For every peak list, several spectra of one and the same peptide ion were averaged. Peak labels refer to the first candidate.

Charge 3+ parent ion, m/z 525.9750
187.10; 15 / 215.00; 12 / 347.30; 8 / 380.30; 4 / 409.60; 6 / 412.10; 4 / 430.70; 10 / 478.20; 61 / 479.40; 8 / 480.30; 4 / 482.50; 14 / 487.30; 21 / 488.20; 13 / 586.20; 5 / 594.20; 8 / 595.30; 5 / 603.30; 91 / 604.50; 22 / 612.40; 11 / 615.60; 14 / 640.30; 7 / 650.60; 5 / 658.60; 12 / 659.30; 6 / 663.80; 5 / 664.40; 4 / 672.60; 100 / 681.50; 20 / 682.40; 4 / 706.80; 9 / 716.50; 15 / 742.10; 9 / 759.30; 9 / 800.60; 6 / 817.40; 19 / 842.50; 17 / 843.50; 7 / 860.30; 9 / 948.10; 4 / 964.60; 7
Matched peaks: y13-H2O^2 = 672.60, y6 = 603.30, b9-H2O^2 = 478.20, b9^2 = 487.30, y13^2 = 681.50, y8 = 817.40, b8-H2O = 842.50, a2 = 187.10, y7 = 716.50, b12^2 = 615.60, b2 = 215.00, b6 = 612.40, b8^2 = 430.70, b8 = 860.30, b7 = 759.30, y3 = 347.30, b6-H2O = 594.20, y9 = 964.60, b8-H2O iso1 = 843.50, y8^2 = 409.60, y6-NH3 = 586.20, b7^2 = 380.30
Sequences that fit: {"TIGNLLFTLANASLK": "high"}
Mods: none; Chemical formula: C72H122N18O21; Bond coverage: 6 of 14; Species: Schizosaccharomyces pombe; Stretches of unproven order: T1-I2, G3-L6, A10-A12, S13-K15

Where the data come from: Origin (species): Schizosaccharomyces pombe. For these spectra the fragmentation method was CID. MS2 resolution: low (0.5 m/z tolerance).